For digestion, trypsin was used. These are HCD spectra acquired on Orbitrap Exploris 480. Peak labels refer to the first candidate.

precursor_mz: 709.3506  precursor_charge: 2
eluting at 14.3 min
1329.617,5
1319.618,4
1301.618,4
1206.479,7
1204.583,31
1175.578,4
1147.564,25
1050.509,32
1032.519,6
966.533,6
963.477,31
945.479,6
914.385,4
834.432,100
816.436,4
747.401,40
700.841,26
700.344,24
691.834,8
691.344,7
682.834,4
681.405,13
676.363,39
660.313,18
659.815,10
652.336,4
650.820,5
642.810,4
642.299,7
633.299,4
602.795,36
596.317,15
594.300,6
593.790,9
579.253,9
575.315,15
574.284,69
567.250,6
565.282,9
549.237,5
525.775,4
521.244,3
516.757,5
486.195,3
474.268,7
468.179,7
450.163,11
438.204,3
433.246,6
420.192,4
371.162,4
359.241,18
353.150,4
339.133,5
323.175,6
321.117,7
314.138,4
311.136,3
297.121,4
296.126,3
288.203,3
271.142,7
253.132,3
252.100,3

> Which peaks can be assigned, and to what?
  288.203 y2
  359.241 y3
  474.268 y4
  575.315 y5
  676.363 y6
  747.401 y7
  834.432 y8
  963.477 y9
  1050.509 y10
  1147.564 y11
  574.284 y11++
  1204.583 y12
  602.795 y12++
  659.815 y13++
  271.142 b3
  516.757 y10-H2O++
  565.282 y11-H2O++
  593.790 y12-H2O++
  253.132 b3-H2O
  438.204 b5-NH3
  700.344 precursor-H2O++
  700.841 precursor-NH3++
  296.126 int PSE-H2O
  314.138 int PSE

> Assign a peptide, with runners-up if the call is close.
VNGPSESATTDAIR
Reliability: very strong, 99%

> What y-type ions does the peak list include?
y2, y3, y4, y5, y6, y7, y8, y9, y10, y11, y12 and y13.

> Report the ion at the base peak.
m/z 834.432 is due to y8, that is, the last 8 residues (SATTDAIR), charge 1+.